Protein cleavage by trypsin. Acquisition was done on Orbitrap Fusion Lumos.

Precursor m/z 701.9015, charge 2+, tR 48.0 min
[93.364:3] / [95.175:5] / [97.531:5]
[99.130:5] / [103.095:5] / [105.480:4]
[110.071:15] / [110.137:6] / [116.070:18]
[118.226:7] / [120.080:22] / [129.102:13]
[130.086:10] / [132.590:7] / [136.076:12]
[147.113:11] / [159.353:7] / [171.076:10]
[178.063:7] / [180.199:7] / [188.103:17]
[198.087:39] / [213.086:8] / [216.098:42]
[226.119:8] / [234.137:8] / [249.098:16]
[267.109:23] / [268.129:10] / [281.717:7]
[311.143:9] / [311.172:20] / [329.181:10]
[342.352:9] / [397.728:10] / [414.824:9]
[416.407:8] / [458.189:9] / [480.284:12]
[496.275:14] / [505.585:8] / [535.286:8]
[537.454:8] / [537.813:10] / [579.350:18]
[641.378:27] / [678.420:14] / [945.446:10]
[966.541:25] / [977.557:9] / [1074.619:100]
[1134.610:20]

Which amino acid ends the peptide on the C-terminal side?
Lysine (K)

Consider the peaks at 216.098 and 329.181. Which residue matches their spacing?
Gap of 113.083 observed, consistent with residue mass 113.084 for leucine or isoleucine (L/I).

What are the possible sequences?
NTLPDLAVVYGLK
Confidence: almost certain, 99%

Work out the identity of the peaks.
y1-H2O 129.10, y1-NH3 130.09, imm(Y) 136.08, y1 147.11, a2 188.10, b2-H2O 198.09, int(PD) 213.09, b2 216.10, b3-H2O 311.17, b3 329.18, y4 480.28, int(PDLAV) 496.28, y10++ 537.81, y5 579.35, y6 678.42, y10 1074.62